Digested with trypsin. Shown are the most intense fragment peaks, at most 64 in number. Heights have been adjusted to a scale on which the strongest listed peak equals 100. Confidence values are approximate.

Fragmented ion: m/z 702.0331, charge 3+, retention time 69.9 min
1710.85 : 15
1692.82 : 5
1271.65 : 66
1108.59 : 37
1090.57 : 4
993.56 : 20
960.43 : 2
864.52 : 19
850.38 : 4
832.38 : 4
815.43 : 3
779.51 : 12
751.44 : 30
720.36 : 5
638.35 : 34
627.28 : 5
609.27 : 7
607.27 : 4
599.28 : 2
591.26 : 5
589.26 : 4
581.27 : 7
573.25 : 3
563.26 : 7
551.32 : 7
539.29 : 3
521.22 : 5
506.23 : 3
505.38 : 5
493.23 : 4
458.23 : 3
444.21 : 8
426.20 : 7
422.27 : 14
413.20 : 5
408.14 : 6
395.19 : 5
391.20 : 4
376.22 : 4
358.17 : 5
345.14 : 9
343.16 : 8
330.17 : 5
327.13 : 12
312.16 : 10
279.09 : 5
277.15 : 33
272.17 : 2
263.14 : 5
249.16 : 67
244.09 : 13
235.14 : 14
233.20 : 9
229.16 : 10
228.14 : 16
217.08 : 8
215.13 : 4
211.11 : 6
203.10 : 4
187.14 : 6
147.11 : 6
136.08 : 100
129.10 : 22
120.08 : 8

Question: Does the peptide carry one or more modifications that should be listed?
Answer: No, none to report.

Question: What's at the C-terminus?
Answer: Lysine (K)

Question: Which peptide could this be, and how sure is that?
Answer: IYVQDTIYDELLSEFKK [99%]

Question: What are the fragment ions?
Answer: 120.08 = imm(F), 129.10 = y1-H2O, 136.08 = imm(Y), 147.11 = y1, 217.08 = internal DT, 228.14 = internal VQ, 235.14 = internal YV-CO, 244.09 = internal QD, 249.16 = a2, 263.14 = internal YV, 277.15 = b2, 312.16 = internal DTI-H2O, 327.13 = internal QDT-H2O, 330.17 = internal DTI, 343.16 = internal VQD, 345.14 = internal QDT, 376.22 = b3, 391.20 = internal YVQ, 408.14 = internal YDE, 444.21 = internal VQDT, 458.23 = internal QDTI, 493.23 = internal DTIY, 506.23 = internal YVQD, 521.22 = internal IYDE, 551.32 = y4, 638.35 = y5, 720.36 = b6, 751.44 = y6, 815.43 = b7-H2O, 864.52 = y7, 993.56 = y8, 1090.57 = y9-H2O, 1108.59 = y9, 1271.65 = y10, 1710.85 = y14-H2O

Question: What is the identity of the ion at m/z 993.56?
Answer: Identity of m/z 993.56: y8 - the last 8 residues (ELLSEFKK), charge 1+.

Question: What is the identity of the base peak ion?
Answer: m/z 136.08 is imm(Y): the immonium ion of tyrosine.